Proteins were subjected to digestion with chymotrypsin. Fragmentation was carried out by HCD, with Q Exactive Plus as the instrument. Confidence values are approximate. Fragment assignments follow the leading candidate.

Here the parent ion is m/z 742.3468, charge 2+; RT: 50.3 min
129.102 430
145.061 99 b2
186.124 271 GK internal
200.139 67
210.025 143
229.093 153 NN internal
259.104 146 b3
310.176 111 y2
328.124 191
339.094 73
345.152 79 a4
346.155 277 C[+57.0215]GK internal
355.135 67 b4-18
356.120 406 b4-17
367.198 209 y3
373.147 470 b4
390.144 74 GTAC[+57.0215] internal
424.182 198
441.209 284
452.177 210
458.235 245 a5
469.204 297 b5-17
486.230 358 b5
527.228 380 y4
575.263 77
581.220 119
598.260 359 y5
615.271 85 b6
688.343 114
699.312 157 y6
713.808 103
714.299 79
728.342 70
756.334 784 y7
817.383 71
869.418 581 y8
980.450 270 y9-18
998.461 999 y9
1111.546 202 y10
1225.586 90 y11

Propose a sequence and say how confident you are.
SGNNIELGTAC[+57.0215]GKY (99%)

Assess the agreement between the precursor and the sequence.
Error in ppm: +1.2 (calculated m/z 742.3459).

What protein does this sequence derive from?
Large ribosomal subunit protein eL30 (RPL30, P62888), residues 75 to 88.